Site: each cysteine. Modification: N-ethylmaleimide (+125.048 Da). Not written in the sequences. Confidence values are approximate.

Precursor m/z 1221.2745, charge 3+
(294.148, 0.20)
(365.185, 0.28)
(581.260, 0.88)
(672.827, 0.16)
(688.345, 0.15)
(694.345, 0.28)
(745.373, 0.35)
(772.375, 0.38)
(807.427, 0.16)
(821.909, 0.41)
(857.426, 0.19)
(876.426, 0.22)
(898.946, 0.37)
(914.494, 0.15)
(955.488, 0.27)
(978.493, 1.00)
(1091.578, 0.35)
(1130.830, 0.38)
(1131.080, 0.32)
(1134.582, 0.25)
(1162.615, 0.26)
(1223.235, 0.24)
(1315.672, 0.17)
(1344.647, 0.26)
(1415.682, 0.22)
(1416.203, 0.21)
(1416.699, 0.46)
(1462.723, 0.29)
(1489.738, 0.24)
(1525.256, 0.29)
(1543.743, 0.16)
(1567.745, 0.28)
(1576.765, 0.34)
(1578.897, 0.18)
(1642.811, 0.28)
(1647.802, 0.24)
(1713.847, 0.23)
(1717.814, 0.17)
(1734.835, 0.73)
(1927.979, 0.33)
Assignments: y9 at 978.493; y5 at 581.260; y17 at 1734.835; b15++ at 821.909; b14++ at 772.375; b17-H2O++ at 898.946; y10 at 1091.578; y15 at 1576.765; b18 at 1927.979; y14 at 1462.723; y3 at 365.185; y6 at 694.345; b15 at 1642.811; b18-H2O++ at 955.488; b12 at 1344.647; y11 at 1162.615; y16 at 1647.802; b16 at 1713.847; b13 at 1415.682; b8 at 876.426; y2 at 294.148; b16++ at 857.426; y17-NH3 at 1717.814; b14 at 1543.743; y7 at 807.427; b12++ at 672.827; y9-CH4SO at 914.494; b6 at 688.345
Peptide: TM[Oxidation]SRPVSTPEEIAQVATISANGDQAIGNLISEAM[Oxidation]K
Confidence: 99%
Calculated monoisotopic mass: 3660.7975 Da
Mass error: +1.1 ppm
Bonds covered: 19 of 34
Protein match: Heat shock protein 60A (Hsp60A, O02649)
Protein positions: 153-187
Protein's organism: Drosophila melanogaster
Observed mass: 3660.802 Da

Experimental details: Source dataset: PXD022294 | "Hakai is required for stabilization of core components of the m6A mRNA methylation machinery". The biological source of the sample is Drosophila melanogaster. Experimental condition: strain: S2R+; material: cells; silac mix: Hakai knockdown (heavy) vs lacZ control knockdown (light), forward. The protein sample was treated with trypsin for digestion. Data were collected with HCD fragmentation on Q Exactive Plus.